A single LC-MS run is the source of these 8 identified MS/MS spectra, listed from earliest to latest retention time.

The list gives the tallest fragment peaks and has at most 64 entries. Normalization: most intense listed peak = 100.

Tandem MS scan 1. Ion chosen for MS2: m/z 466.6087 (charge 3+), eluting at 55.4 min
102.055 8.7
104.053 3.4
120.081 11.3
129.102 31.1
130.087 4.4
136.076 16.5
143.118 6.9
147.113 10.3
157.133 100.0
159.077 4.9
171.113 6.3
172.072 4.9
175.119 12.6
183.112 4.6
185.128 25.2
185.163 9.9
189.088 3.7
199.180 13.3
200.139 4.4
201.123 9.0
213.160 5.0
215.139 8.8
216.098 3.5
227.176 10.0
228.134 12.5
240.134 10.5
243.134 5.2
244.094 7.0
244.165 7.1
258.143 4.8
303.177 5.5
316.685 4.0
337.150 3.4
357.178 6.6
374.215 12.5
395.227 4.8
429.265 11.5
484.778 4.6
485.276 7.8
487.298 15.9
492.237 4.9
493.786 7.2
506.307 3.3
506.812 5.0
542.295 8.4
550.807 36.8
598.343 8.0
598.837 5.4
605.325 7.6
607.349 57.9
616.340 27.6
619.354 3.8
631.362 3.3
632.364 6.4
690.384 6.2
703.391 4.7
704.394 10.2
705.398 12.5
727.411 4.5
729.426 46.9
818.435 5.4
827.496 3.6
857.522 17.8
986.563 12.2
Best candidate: AIINEKLELAQR
Reliability: secure, 99%
Not ruled out: n/a
Theoretical neutral mass: 1396.8038 Da
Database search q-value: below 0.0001
Stretches of unproven order: A1-I2
Peak labels:
102.055 8.7 [immonium E]
104.053 3.4 [n/a]
120.081 11.3 [n/a]
129.102 31.1 [n/a]
130.087 4.4 [n/a]
136.076 16.5 [n/a]
143.118 6.9 [n/a]
147.113 10.3 [n/a]
157.133 100.0 [a2]
159.077 4.9 [n/a]
171.113 6.3 [n/a]
172.072 4.9 [n/a]
175.119 12.6 [y1]
183.112 4.6 [n/a]
185.128 25.2 [b2]
185.163 9.9 [n/a]
189.088 3.7 [n/a]
199.180 13.3 [int II-CO]
200.139 4.4 [int IN-CO]
201.123 9.0 [n/a]
213.160 5.0 [n/a]
215.139 8.8 [int LE-CO]
216.098 3.5 [int NE-CO]
227.176 10.0 [int II]
228.134 12.5 [int IN]
240.134 10.5 [int EK-H2O]
243.134 5.2 [int LE]
244.094 7.0 [int NE]
244.165 7.1 [n/a]
258.143 4.8 [int EK]
303.177 5.5 [y2]
316.685 4.0 [n/a]
337.150 3.4 [n/a]
357.178 6.6 [int INE]
374.215 12.5 [y3]
395.227 4.8 [b4-NH3]
429.265 11.5 [y7++]
484.778 4.6 [y8-H2O++]
485.276 7.8 [y8-NH3++]
487.298 15.9 [y4]
492.237 4.9 [n/a]
493.786 7.2 [y8++]
506.307 3.3 [n/a]
506.812 5.0 [n/a]
542.295 8.4 [y9-NH3++]
550.807 36.8 [y9++]
598.343 8.0 [y10-H2O++]
598.837 5.4 [y10-NH3++]
605.325 7.6 [n/a]
607.349 57.9 [y10++]
616.340 27.6 [y5]
619.354 3.8 [n/a]
631.362 3.3 [n/a]
632.364 6.4 [n/a]
690.384 6.2 [n/a]
703.391 4.7 [n/a]
704.394 10.2 [n/a]
705.398 12.5 [n/a]
727.411 4.5 [n/a]
729.426 46.9 [y6]
818.435 5.4 [n/a]
827.496 3.6 [n/a]
857.522 17.8 [y7]
986.563 12.2 [y8]

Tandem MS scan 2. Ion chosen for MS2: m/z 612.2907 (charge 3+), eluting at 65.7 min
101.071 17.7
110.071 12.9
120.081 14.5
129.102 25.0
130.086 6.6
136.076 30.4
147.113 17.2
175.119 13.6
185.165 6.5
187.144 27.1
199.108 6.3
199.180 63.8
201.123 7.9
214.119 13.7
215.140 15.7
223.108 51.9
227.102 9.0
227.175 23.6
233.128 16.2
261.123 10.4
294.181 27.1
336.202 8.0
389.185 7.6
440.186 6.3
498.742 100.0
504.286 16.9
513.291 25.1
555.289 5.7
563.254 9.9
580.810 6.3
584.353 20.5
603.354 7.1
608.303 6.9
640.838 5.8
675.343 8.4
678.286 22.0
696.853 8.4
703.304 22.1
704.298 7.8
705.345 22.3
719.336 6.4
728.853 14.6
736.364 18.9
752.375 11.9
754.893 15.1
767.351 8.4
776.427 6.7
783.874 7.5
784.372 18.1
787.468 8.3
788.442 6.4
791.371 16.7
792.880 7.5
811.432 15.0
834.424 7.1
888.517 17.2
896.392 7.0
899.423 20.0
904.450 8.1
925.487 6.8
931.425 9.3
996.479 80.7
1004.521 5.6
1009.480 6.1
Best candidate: TSHNPPAPELLDLC[+57.0215]DR
Reliability: probable, 90%
Not ruled out: n/a
Theoretical neutral mass: 1833.8679 Da
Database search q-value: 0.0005
Source protein: DUF4982 domain-containing protein (DWX27_13950, A0AAQ0LRF8)
Residues: 360-375
Species: Bacteroides intestinalis
Stretches of unproven order: T1-N4, P5-E9, L13-D15
Peak labels:
101.071 17.7 [n/a]
110.071 12.9 [immonium H]
120.081 14.5 [n/a]
129.102 25.0 [n/a]
130.086 6.6 [n/a]
136.076 30.4 [n/a]
147.113 17.2 [n/a]
175.119 13.6 [y1]
185.165 6.5 [n/a]
187.144 27.1 [n/a]
199.108 6.3 [n/a]
199.180 63.8 [n/a]
201.123 7.9 [n/a]
214.119 13.7 [n/a]
215.140 15.7 [n/a]
223.108 51.9 [n/a]
227.102 9.0 [n/a]
227.175 23.6 [n/a]
233.128 16.2 [n/a]
261.123 10.4 [n/a]
294.181 27.1 [n/a]
336.202 8.0 [n/a]
389.185 7.6 [n/a]
440.186 6.3 [b4]
498.742 100.0 [n/a]
504.286 16.9 [n/a]
513.291 25.1 [n/a]
555.289 5.7 [n/a]
563.254 9.9 [y4]
580.810 6.3 [n/a]
584.353 20.5 [n/a]
603.354 7.1 [n/a]
608.303 6.9 [n/a]
640.838 5.8 [n/a]
675.343 8.4 [n/a]
678.286 22.0 [y5]
696.853 8.4 [n/a]
703.304 22.1 [n/a]
704.298 7.8 [n/a]
705.345 22.3 [n/a]
719.336 6.4 [n/a]
728.853 14.6 [n/a]
736.364 18.9 [n/a]
752.375 11.9 [n/a]
754.893 15.1 [n/a]
767.351 8.4 [n/a]
776.427 6.7 [n/a]
783.874 7.5 [n/a]
784.372 18.1 [b8-H2O]
787.468 8.3 [n/a]
788.442 6.4 [n/a]
791.371 16.7 [y6]
792.880 7.5 [n/a]
811.432 15.0 [n/a]
834.424 7.1 [n/a]
888.517 17.2 [n/a]
896.392 7.0 [n/a]
899.423 20.0 [n/a]
904.450 8.1 [y7]
925.487 6.8 [n/a]
931.425 9.3 [b9]
996.479 80.7 [n/a]
1004.521 5.6 [n/a]
1009.480 6.1 [n/a]
Probable co-eluting peptide: ILPYQQADFK (2+), giving y1 147.113, b2 227.175, y2 294.181, y5 608.303, y6 736.364, y7 899.423, y8 996.479

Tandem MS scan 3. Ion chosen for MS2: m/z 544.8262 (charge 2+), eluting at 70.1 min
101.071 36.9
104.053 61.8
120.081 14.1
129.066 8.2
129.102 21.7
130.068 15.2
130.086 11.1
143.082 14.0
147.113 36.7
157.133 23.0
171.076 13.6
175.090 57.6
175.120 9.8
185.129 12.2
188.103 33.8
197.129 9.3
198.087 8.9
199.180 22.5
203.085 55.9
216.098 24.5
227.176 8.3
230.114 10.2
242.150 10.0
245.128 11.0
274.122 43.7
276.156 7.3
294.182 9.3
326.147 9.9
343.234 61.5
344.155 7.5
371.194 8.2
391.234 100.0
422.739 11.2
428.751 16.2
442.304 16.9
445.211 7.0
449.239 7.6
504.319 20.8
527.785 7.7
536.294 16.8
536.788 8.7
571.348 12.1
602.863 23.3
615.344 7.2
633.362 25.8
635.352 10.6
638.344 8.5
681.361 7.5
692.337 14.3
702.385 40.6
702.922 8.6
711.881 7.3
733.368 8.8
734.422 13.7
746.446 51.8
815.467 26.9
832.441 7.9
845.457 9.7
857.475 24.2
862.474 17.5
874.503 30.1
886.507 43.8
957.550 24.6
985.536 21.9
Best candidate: ILQVFNAVGK
Reliability: probable, 90%
Not ruled out: n/a
Theoretical neutral mass: 1087.6390 Da
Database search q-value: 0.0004
Source protein: Type II toxin-antitoxin system HipA family toxin (DWX27_23595, A0A3E4KWY9)
Residues: 380-389
Species: Bacteroides intestinalis
Stretches of unproven order: F5-G9
Peak labels:
101.071 36.9 [immonium Q]
104.053 61.8 [n/a]
120.081 14.1 [immonium F]
129.066 8.2 [n/a]
129.102 21.7 [y1-H2O]
130.068 15.2 [n/a]
130.086 11.1 [y1-NH3]
143.082 14.0 [n/a]
147.113 36.7 [y1]
157.133 23.0 [n/a]
171.076 13.6 [n/a]
175.090 57.6 [n/a]
175.120 9.8 [n/a]
185.129 12.2 [n/a]
188.103 33.8 [n/a]
197.129 9.3 [n/a]
198.087 8.9 [n/a]
199.180 22.5 [a2]
203.085 55.9 [n/a]
216.098 24.5 [n/a]
227.176 8.3 [b2]
230.114 10.2 [n/a]
242.150 10.0 [n/a]
245.128 11.0 [n/a]
274.122 43.7 [n/a]
276.156 7.3 [n/a]
294.182 9.3 [n/a]
326.147 9.9 [n/a]
343.234 61.5 [n/a]
344.155 7.5 [n/a]
371.194 8.2 [n/a]
391.234 100.0 [n/a]
422.739 11.2 [n/a]
428.751 16.2 [n/a]
442.304 16.9 [n/a]
445.211 7.0 [n/a]
449.239 7.6 [n/a]
504.319 20.8 [n/a]
527.785 7.7 [n/a]
536.294 16.8 [n/a]
536.788 8.7 [n/a]
571.348 12.1 [n/a]
602.863 23.3 [n/a]
615.344 7.2 [n/a]
633.362 25.8 [n/a]
635.352 10.6 [y6]
638.344 8.5 [n/a]
681.361 7.5 [n/a]
692.337 14.3 [n/a]
702.385 40.6 [n/a]
702.922 8.6 [n/a]
711.881 7.3 [n/a]
733.368 8.8 [n/a]
734.422 13.7 [y7]
746.446 51.8 [n/a]
815.467 26.9 [n/a]
832.441 7.9 [n/a]
845.457 9.7 [y8-NH3]
857.475 24.2 [n/a]
862.474 17.5 [y8]
874.503 30.1 [n/a]
886.507 43.8 [n/a]
957.550 24.6 [n/a]
985.536 21.9 [n/a]
Probable co-eluting peptide: MAALMEVPVK (2+), giving b2 203.085, b3 274.122, y3 343.234, y4 442.304, y5 571.348, y6 702.385, y7 815.467, y8 886.507, y9 957.550

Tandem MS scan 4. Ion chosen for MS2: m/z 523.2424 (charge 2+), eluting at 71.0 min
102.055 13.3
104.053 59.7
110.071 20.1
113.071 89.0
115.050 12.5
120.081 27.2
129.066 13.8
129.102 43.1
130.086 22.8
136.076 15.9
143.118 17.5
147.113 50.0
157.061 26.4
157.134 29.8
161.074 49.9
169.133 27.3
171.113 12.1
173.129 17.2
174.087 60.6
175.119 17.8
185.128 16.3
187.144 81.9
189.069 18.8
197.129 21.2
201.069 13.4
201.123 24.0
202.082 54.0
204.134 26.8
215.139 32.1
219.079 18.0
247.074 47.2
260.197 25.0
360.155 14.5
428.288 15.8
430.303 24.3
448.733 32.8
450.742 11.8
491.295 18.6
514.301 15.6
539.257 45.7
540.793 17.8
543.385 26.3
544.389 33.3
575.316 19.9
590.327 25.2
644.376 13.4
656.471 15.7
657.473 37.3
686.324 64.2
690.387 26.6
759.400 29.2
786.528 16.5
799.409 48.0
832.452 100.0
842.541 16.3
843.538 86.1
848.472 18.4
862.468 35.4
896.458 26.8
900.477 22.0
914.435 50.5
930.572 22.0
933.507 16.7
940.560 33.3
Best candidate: MDLFNYSR
Reliability: secure, 99%
Not ruled out: n/a
Theoretical neutral mass: 1044.4699 Da
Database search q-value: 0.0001
Source protein: 4-hydroxy-3-methylbut-2-en-1-yl diphosphate synthase (flavodoxin) (ispG, A0A6N2WAY4)
Residues: 1-8
Species: Bacteroides intestinalis
Stretches of unproven order: N5-S7
Peak labels:
102.055 13.3 [n/a]
104.053 59.7 [immonium M]
110.071 20.1 [n/a]
113.071 89.0 [n/a]
115.050 12.5 [n/a]
120.081 27.2 [immonium F]
129.066 13.8 [n/a]
129.102 43.1 [n/a]
130.086 22.8 [n/a]
136.076 15.9 [immonium Y]
143.118 17.5 [n/a]
147.113 50.0 [n/a]
157.061 26.4 [n/a]
157.134 29.8 [n/a]
161.074 49.9 [n/a]
169.133 27.3 [n/a]
171.113 12.1 [n/a]
173.129 17.2 [n/a]
174.087 60.6 [n/a]
175.119 17.8 [y1]
185.128 16.3 [n/a]
187.144 81.9 [n/a]
189.069 18.8 [n/a]
197.129 21.2 [n/a]
201.069 13.4 [n/a]
201.123 24.0 [n/a]
202.082 54.0 [n/a]
204.134 26.8 [n/a]
215.139 32.1 [n/a]
219.079 18.0 [a2]
247.074 47.2 [b2]
260.197 25.0 [n/a]
360.155 14.5 [b3]
428.288 15.8 [n/a]
430.303 24.3 [n/a]
448.733 32.8 [n/a]
450.742 11.8 [n/a]
491.295 18.6 [n/a]
514.301 15.6 [n/a]
539.257 45.7 [y4]
540.793 17.8 [n/a]
543.385 26.3 [n/a]
544.389 33.3 [n/a]
575.316 19.9 [n/a]
590.327 25.2 [n/a]
644.376 13.4 [n/a]
656.471 15.7 [n/a]
657.473 37.3 [n/a]
686.324 64.2 [y5]
690.387 26.6 [n/a]
759.400 29.2 [n/a]
786.528 16.5 [n/a]
799.409 48.0 [y6]
832.452 100.0 [n/a]
842.541 16.3 [n/a]
843.538 86.1 [n/a]
848.472 18.4 [n/a]
862.468 35.4 [n/a]
896.458 26.8 [n/a]
900.477 22.0 [n/a]
914.435 50.5 [y7]
930.572 22.0 [n/a]
933.507 16.7 [n/a]
940.560 33.3 [n/a]

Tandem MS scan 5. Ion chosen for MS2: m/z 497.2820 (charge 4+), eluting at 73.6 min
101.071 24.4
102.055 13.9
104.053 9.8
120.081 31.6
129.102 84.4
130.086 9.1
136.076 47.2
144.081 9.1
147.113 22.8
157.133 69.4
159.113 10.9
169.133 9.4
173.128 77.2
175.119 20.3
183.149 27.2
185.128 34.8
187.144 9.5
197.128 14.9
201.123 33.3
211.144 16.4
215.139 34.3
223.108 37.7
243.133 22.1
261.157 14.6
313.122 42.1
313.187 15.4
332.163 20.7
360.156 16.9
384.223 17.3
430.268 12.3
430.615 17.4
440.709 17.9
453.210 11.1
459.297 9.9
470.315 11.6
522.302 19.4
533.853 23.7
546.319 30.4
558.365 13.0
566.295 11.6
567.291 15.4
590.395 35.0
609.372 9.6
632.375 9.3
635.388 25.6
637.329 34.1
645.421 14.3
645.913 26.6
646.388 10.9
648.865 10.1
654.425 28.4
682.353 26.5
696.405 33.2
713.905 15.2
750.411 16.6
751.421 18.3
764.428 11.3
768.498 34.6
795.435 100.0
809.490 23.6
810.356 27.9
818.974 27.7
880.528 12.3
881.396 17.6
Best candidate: VSYPIYHIENIVKPVSK
Reliability: probable, 90%
Not ruled out: n/a
Theoretical neutral mass: 1985.0986 Da
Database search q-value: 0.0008
Stretches of unproven order: V1-Y3, P4-I5, H7-V12, P14-S16
Peak labels:
101.071 24.4 [n/a]
102.055 13.9 [immonium E]
104.053 9.8 [n/a]
120.081 31.6 [n/a]
129.102 84.4 [y1-H2O]
130.086 9.1 [y1-NH3]
136.076 47.2 [immonium Y]
144.081 9.1 [n/a]
147.113 22.8 [y1]
157.133 69.4 [n/a]
159.113 10.9 [a2]
169.133 9.4 [n/a]
173.128 77.2 [n/a]
175.119 20.3 [n/a]
183.149 27.2 [n/a]
185.128 34.8 [n/a]
187.144 9.5 [n/a]
197.128 14.9 [n/a]
201.123 33.3 [n/a]
211.144 16.4 [n/a]
215.139 34.3 [n/a]
223.108 37.7 [n/a]
243.133 22.1 [n/a]
261.157 14.6 [n/a]
313.122 42.1 [n/a]
313.187 15.4 [n/a]
332.163 20.7 [b3-H2O]
360.156 16.9 [n/a]
384.223 17.3 [n/a]
430.268 12.3 [y4]
430.615 17.4 [n/a]
440.709 17.9 [n/a]
453.210 11.1 [n/a]
459.297 9.9 [n/a]
470.315 11.6 [n/a]
522.302 19.4 [n/a]
533.853 23.7 [n/a]
546.319 30.4 [y14+++]
558.365 13.0 [y5]
566.295 11.6 [n/a]
567.291 15.4 [n/a]
590.395 35.0 [n/a]
609.372 9.6 [n/a]
632.375 9.3 [y11++]
635.388 25.6 [n/a]
637.329 34.1 [n/a]
645.421 14.3 [n/a]
645.913 26.6 [n/a]
646.388 10.9 [n/a]
648.865 10.1 [n/a]
654.425 28.4 [n/a]
682.353 26.5 [n/a]
696.405 33.2 [n/a]
713.905 15.2 [y12++]
750.411 16.6 [n/a]
751.421 18.3 [n/a]
764.428 11.3 [n/a]
768.498 34.6 [n/a]
795.435 100.0 [n/a]
809.490 23.6 [n/a]
810.356 27.9 [n/a]
818.974 27.7 [y14++]
880.528 12.3 [n/a]
881.396 17.6 [n/a]

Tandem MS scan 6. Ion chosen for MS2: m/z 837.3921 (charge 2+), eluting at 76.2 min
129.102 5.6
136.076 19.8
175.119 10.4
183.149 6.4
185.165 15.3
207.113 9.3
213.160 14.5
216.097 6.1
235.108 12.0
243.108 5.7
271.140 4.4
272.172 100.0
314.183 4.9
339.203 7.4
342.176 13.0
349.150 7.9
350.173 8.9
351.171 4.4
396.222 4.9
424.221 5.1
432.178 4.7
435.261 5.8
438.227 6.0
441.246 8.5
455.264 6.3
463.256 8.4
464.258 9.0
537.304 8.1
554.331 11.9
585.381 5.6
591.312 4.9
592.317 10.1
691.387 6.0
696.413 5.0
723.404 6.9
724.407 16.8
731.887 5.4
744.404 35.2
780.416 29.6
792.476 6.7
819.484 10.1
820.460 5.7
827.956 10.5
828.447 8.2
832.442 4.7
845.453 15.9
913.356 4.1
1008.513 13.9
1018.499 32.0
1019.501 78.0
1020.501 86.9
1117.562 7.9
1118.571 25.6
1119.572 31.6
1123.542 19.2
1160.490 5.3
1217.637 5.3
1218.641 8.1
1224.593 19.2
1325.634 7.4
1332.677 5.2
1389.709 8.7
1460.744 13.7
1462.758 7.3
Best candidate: YANTTDYTPIFDPR
Reliability: secure, 99%
Not ruled out: n/a
Theoretical neutral mass: 1672.7733 Da
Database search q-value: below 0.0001
Stretches of unproven order: Y1-A2, P9-D12
Peak labels:
129.102 5.6 [n/a]
136.076 19.8 [immonium Y]
175.119 10.4 [y1]
183.149 6.4 [n/a]
185.165 15.3 [n/a]
207.113 9.3 [a2]
213.160 14.5 [n/a]
216.097 6.1 [n/a]
235.108 12.0 [b2]
243.108 5.7 [n/a]
271.140 4.4 [n/a]
272.172 100.0 [y2]
314.183 4.9 [n/a]
339.203 7.4 [n/a]
342.176 13.0 [n/a]
349.150 7.9 [b3]
350.173 8.9 [n/a]
351.171 4.4 [n/a]
396.222 4.9 [n/a]
424.221 5.1 [n/a]
432.178 4.7 [n/a]
435.261 5.8 [n/a]
438.227 6.0 [n/a]
441.246 8.5 [n/a]
455.264 6.3 [n/a]
463.256 8.4 [n/a]
464.258 9.0 [n/a]
537.304 8.1 [n/a]
554.331 11.9 [n/a]
585.381 5.6 [n/a]
591.312 4.9 [n/a]
592.317 10.1 [n/a]
691.387 6.0 [n/a]
696.413 5.0 [n/a]
723.404 6.9 [n/a]
724.407 16.8 [n/a]
731.887 5.4 [n/a]
744.404 35.2 [y6]
780.416 29.6 [n/a]
792.476 6.7 [n/a]
819.484 10.1 [n/a]
820.460 5.7 [n/a]
827.956 10.5 [n/a]
828.447 8.2 [n/a]
832.442 4.7 [n/a]
845.453 15.9 [y7]
913.356 4.1 [b8-NH3]
1008.513 13.9 [y8]
1018.499 32.0 [n/a]
1019.501 78.0 [n/a]
1020.501 86.9 [n/a]
1117.562 7.9 [n/a]
1118.571 25.6 [n/a]
1119.572 31.6 [n/a]
1123.542 19.2 [y9]
1160.490 5.3 [n/a]
1217.637 5.3 [n/a]
1218.641 8.1 [n/a]
1224.593 19.2 [y10]
1325.634 7.4 [y11]
1332.677 5.2 [n/a]
1389.709 8.7 [n/a]
1460.744 13.7 [n/a]
1462.758 7.3 [n/a]
Probable co-eluting peptide: IVAGNVVPLMTSEGQR (2+), giving b2 213.160, b5 455.264, b6 554.331, y9 1018.499, y10 1117.562

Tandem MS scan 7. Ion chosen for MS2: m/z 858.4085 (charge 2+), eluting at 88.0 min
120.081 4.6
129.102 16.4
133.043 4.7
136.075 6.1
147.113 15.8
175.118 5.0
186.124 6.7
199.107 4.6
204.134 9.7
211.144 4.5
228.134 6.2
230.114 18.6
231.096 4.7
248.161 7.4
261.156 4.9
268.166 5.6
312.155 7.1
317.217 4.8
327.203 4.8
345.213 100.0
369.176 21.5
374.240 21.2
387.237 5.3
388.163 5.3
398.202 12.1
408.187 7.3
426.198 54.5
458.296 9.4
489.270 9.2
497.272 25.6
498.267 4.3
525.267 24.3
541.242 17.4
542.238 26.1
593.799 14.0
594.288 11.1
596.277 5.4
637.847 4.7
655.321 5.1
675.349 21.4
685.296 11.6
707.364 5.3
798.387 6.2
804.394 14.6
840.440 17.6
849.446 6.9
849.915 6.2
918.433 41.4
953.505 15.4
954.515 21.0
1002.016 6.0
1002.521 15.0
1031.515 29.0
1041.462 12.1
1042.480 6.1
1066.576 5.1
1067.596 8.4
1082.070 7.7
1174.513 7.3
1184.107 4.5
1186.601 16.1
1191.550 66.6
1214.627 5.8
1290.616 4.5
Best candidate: [-17.0265]-QSLGGVC[+57.0215]LNEGC[+57.0215]IPTK
Reliability: secure, 99%
Not ruled out: n/a
Theoretical neutral mass: 1714.8018 Da
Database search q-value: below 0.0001
Stretches of unproven order: Q1-L3, G11-C12
Peak labels:
120.081 4.6 [n/a]
129.102 16.4 [y1-H2O]
133.043 4.7 [immonium C(cam)]
136.075 6.1 [n/a]
147.113 15.8 [y1]
175.118 5.0 [n/a]
186.124 6.7 [n/a]
199.107 4.6 [int PT]
204.134 9.7 [n/a]
211.144 4.5 [int IP]
228.134 6.2 [int LN]
230.114 18.6 [n/a]
231.096 4.7 [n/a]
248.161 7.4 [y2]
261.156 4.9 [n/a]
268.166 5.6 [n/a]
312.155 7.1 [b3]
317.217 4.8 [n/a]
327.203 4.8 [y3-H2O]
345.213 100.0 [y3]
369.176 21.5 [b4]
374.240 21.2 [n/a]
387.237 5.3 [n/a]
388.163 5.3 [int C[+57.0215]LN]
398.202 12.1 [a5]
408.187 7.3 [b5-H2O]
426.198 54.5 [b5]
458.296 9.4 [y4]
489.270 9.2 [n/a]
497.272 25.6 [a6]
498.267 4.3 [n/a]
525.267 24.3 [b6]
541.242 17.4 [n/a]
542.238 26.1 [n/a]
593.799 14.0 [n/a]
594.288 11.1 [n/a]
596.277 5.4 [y10++]
637.847 4.7 [n/a]
655.321 5.1 [n/a]
675.349 21.4 [y6]
685.296 11.6 [b7]
707.364 5.3 [n/a]
798.387 6.2 [b8]
804.394 14.6 [y7]
840.440 17.6 [n/a]
849.446 6.9 [n/a]
849.915 6.2 [n/a]
918.433 41.4 [y8]
953.505 15.4 [n/a]
954.515 21.0 [n/a]
1002.016 6.0 [n/a]
1002.521 15.0 [n/a]
1031.515 29.0 [y9]
1041.462 12.1 [b10]
1042.480 6.1 [n/a]
1066.576 5.1 [n/a]
1067.596 8.4 [n/a]
1082.070 7.7 [n/a]
1174.513 7.3 [y10-NH3]
1184.107 4.5 [n/a]
1186.601 16.1 [n/a]
1191.550 66.6 [y10]
1214.627 5.8 [n/a]
1290.616 4.5 [y11]

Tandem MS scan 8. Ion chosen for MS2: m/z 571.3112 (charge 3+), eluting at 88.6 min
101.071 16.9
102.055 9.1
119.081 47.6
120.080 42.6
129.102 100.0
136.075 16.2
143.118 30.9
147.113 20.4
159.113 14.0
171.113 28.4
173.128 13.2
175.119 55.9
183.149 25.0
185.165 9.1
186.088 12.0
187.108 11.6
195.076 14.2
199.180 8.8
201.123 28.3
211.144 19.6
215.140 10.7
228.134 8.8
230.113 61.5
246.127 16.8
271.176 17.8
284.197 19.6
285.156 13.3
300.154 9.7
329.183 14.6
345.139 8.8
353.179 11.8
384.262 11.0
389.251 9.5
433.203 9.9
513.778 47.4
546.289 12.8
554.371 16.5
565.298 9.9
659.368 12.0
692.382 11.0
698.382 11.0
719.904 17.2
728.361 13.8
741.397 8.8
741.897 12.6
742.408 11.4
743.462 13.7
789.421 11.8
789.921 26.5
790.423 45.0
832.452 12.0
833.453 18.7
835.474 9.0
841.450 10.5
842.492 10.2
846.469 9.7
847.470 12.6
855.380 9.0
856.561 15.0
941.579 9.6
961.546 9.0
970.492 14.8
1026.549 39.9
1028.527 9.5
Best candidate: TQVFPLPGSIFVHNR
Reliability: probable, 90%
Not ruled out: n/a
Theoretical neutral mass: 1710.9206 Da
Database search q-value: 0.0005
Stretches of unproven order: T1-Q2, F4-L6, P7-N14
Peak labels:
101.071 16.9 [immonium Q]
102.055 9.1 [n/a]
119.081 47.6 [n/a]
120.080 42.6 [immonium F]
129.102 100.0 [n/a]
136.075 16.2 [n/a]
143.118 30.9 [n/a]
147.113 20.4 [n/a]
159.113 14.0 [n/a]
171.113 28.4 [n/a]
173.128 13.2 [n/a]
175.119 55.9 [y1]
183.149 25.0 [n/a]
185.165 9.1 [n/a]
186.088 12.0 [n/a]
187.108 11.6 [n/a]
195.076 14.2 [n/a]
199.180 8.8 [n/a]
201.123 28.3 [n/a]
211.144 19.6 [n/a]
215.140 10.7 [n/a]
228.134 8.8 [n/a]
230.113 61.5 [b2]
246.127 16.8 [n/a]
271.176 17.8 [n/a]
284.197 19.6 [n/a]
285.156 13.3 [n/a]
300.154 9.7 [n/a]
329.183 14.6 [b3]
345.139 8.8 [n/a]
353.179 11.8 [n/a]
384.262 11.0 [n/a]
389.251 9.5 [n/a]
433.203 9.9 [n/a]
513.778 47.4 [y9++]
546.289 12.8 [n/a]
554.371 16.5 [n/a]
565.298 9.9 [n/a]
659.368 12.0 [n/a]
692.382 11.0 [y12++]
698.382 11.0 [n/a]
719.904 17.2 [n/a]
728.361 13.8 [n/a]
741.397 8.8 [n/a]
741.897 12.6 [n/a]
742.408 11.4 [n/a]
743.462 13.7 [n/a]
789.421 11.8 [n/a]
789.921 26.5 [n/a]
790.423 45.0 [n/a]
832.452 12.0 [n/a]
833.453 18.7 [n/a]
835.474 9.0 [n/a]
841.450 10.5 [n/a]
842.492 10.2 [n/a]
846.469 9.7 [n/a]
847.470 12.6 [n/a]
855.380 9.0 [n/a]
856.561 15.0 [n/a]
941.579 9.6 [n/a]
961.546 9.0 [n/a]
970.492 14.8 [n/a]
1026.549 39.9 [y9]
1028.527 9.5 [n/a]

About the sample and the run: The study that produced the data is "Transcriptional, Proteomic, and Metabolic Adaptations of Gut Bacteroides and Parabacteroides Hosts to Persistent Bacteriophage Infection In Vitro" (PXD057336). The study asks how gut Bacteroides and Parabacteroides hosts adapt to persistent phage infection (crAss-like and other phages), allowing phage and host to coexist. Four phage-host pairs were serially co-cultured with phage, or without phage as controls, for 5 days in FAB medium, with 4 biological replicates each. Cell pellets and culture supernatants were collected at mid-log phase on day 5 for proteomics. The protease here was trypsin. Acquired on Orbitrap Exploris 480 with HCD.